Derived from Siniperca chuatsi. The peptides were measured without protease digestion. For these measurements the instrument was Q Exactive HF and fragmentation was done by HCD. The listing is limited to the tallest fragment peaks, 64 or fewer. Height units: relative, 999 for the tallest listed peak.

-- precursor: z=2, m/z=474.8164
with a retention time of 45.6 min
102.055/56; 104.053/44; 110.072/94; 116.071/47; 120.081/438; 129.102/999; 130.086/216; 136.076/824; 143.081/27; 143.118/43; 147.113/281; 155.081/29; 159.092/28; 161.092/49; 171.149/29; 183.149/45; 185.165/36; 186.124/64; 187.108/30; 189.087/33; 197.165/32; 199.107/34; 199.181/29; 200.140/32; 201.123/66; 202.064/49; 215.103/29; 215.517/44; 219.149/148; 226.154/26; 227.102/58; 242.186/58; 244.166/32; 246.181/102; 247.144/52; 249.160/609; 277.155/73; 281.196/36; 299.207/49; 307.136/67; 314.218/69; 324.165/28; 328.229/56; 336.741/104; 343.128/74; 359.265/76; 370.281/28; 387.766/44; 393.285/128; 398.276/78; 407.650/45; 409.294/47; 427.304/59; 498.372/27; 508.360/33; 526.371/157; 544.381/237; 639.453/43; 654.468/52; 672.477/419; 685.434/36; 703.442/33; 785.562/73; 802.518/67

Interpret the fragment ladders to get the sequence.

Precursor: m/z 474.8164; charge: 2+; neutral mass: 947.618 Da.

From a start of water plus a proton (19.018), the y ions read from the C-terminal end:
y1 147.113: +128.095 = K
y2 246.181: +99.068 = V
y3 359.265: +113.084 = L/I
y5 544.381: +185.116 = a mass that would fit G + K
y6 672.477: +128.096 = K
y7 785.562: +113.085 = L/I
End of the y ladder to MH+: 163.06 = Y

b ladder as read from the N-terminus, with a proton (1.007) as the base:
b2 277.155: +276.148 = a mass that would fit L/I + Y
b 802.518: +525.363 = unidentified residues
Final b -> MH+ less water: 128.10 = K

So far the sequence reads YLK[185.116 Da]LVK, with masses in place of the unread parts. Mass does not tell L from I, so L stands for either.

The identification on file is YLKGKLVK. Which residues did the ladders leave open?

The gap of 185.116 is GK, calculated 185.116.
The whole peptide comes to 947.617 Da, against 947.618 measured.

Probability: 0.99
Matched peaks:
m/z 129.102: y1-18
m/z 130.086: y1-17
m/z 136.076: imm. Y
m/z 147.113: y1
m/z 186.124: int. KG
m/z 242.186: int. LK
m/z 246.181: y2
m/z 249.160: a2
m/z 277.155: b2
m/z 299.207: int. LKG
m/z 314.218: int. KGK
m/z 328.229: y6-17^2
m/z 336.741: y6^2
m/z 359.265: y3
m/z 393.285: y7^2
m/z 398.276: int. GKLV
m/z 427.304: int. LKGK
m/z 544.381: y5
m/z 672.477: y6
m/z 685.434: b6-18
m/z 785.562: y7
m/z 802.518: b7